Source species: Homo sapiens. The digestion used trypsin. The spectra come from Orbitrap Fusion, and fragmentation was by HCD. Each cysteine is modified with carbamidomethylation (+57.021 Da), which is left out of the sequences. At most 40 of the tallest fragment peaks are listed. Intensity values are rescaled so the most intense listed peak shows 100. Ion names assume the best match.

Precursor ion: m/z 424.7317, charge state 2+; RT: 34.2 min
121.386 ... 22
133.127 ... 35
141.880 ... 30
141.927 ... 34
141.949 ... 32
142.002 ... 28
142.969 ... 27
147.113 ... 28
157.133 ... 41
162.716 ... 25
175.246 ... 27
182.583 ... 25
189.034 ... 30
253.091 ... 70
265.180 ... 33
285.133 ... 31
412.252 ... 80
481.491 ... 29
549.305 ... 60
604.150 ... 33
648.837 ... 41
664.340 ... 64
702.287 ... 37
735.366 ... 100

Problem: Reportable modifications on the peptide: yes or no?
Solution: Yes. Mods: a SILAC label on K8.

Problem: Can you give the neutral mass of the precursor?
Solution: The value is 847.449 Da, the product of (m/z − 1.00728) and 2.

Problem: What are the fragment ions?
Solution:
- y3 +GGK[Label:2H(4)], 265.180
- y4 +F, 412.252
- y5 +H, 549.305
- y6 +D, 664.340
- y7 +A, 735.366
- y1-H2O, 133.127
- a2, 157.133

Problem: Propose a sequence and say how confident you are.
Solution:
* LADHFGGK[Label:2H(4)] (0.99)

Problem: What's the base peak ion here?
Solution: Peak m/z 735.366 -> y7: the last 7 residues (ADHFGGK), charge 1+.